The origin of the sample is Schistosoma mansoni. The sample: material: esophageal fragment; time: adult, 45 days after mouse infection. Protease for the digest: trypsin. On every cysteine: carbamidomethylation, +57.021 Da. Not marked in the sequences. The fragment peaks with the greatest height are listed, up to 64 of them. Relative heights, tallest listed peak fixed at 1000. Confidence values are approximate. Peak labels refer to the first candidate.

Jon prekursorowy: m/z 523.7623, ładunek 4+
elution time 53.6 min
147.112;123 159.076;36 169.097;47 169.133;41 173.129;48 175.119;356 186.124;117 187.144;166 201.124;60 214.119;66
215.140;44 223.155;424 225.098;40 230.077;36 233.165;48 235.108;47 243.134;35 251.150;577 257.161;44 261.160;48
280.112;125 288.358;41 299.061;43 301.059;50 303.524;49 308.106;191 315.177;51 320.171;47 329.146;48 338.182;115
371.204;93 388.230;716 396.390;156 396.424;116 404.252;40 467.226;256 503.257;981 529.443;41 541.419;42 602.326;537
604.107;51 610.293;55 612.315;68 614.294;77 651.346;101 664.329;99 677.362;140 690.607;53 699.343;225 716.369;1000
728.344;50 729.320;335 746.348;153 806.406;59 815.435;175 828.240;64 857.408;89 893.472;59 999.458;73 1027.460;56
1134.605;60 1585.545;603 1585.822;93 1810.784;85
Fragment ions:
m/z 175.12: y_1+
m/z 388.23: y_3+
m/z 503.26: y_4+
m/z 602.33: y_5+
m/z 716.37: y_6+
m/z 815.44: y_7+
m/z 251.15: b_2+
m/z 338.18: b_3+
m/z 467.23: b_4+
m/z 614.29: b_5+
m/z 729.32: b_6+
m/z 857.41: b_7+
m/z 257.16: y_2-NH3+
m/z 371.20: y_3-NH3+
m/z 699.34: y_6-NH3+
m/z 320.17: b_3-H2O+
m/z 223.16: a_2+
m/z 173.13: int LS-CO
m/z 186.12: int VN-CO
m/z 201.12: int LS
m/z 214.12: int VN
m/z 230.08: int DN
m/z 233.17: int FI-CO
m/z 261.16: int FI
m/z 280.11: int CF-CO
m/z 308.11: int CF
m/z 329.15: int NVD
Candidate: HLSEFDKCFIVNVDNVR [99%]
Mods: only the fixed ones
Chemical formula: C92H142N26O28S
Precursor mass error: -0.3 ppm
Share of listed intensity explained: 69%
Bond coverage: 12 of 16
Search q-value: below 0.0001
Protein match: 60S acidic ribosomal protein P0 (C4PZS5)
Protein's organism: Schistosoma mansoni
Measured neutral mass: 2091.020 Da
Order not shown by the fragments: H1-L2, C8-I10, N15-V16